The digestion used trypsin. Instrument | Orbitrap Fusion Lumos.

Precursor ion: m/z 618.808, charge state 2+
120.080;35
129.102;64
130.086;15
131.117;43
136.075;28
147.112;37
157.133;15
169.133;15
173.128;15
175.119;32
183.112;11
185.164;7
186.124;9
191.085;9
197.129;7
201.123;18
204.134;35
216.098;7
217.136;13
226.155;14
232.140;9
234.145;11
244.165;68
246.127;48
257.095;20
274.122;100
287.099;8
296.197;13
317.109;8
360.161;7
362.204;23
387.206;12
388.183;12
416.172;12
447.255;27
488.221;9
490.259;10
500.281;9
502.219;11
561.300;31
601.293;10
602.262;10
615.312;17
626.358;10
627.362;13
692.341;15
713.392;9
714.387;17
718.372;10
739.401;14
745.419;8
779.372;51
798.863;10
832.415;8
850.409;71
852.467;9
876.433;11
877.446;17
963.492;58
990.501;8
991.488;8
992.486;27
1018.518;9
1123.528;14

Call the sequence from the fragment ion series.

The precursor's neutral mass is 1235.601 Da, given m/z 618.808 and charge 2+.

The y-ion series, read from the C-terminus, with a start of 19.018 (water plus a proton):
y1 147.112: +128.094 = K
y2 234.145: +87.033 = S
y? 362.204: +128.059 = a gap consistent with Q, or A + G
y? 490.259: +128.055 = Q
y? 561.300: +71.041 = A
y? 692.341: +131.041 = M
y? 779.372: +87.031 = S
y? 850.409: +71.037 = A
y? 963.492: +113.083 = L/I
y? 1123.528: +160.036 = C(+57.02)
Interval from the last y ion to the full peptide (MH+): 113.08 = L/I

b series, N-terminal end first, starting from the mass of a proton (1.007):
b2 274.122: +273.115 = a gap consistent with C(+57.02) + L/I, or S + W
b3 387.206: +113.084 = L/I

So far the sequence reads LC(cam)LASMAQ[gap 128.059]SK, with masses in place of the unread parts. I and L are not distinguished.

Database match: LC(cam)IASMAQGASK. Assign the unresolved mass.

GA accounts for the 128.059 gap (calc. 128.059).
Calculated mass 1235.600 Da; observed 1235.601 Da.

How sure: strong
Not ruled out: LC(cam)IASMSQGAAK (very weak)
Annotation, assuming the first: 147.112: y1 | 234.145: y2 | 362.204: y4 | 490.259: y5 | 561.300: y6 | 692.341: y7 | 779.372: y8 | 850.409: y9 | 963.492: y10 | 1123.528: y11 | 274.122: b2 | 387.206: b3 | 129.102: y1-H2O | 130.086: y1-NH3 | 246.127: a2 | 216.098: internal GAS
Likely co-fragmented peptide: IMDYSPTGPVR [z=2] - 175.119: y1 | 360.161: b3 | 626.358: y6 | 713.392: y7 | 991.488: y9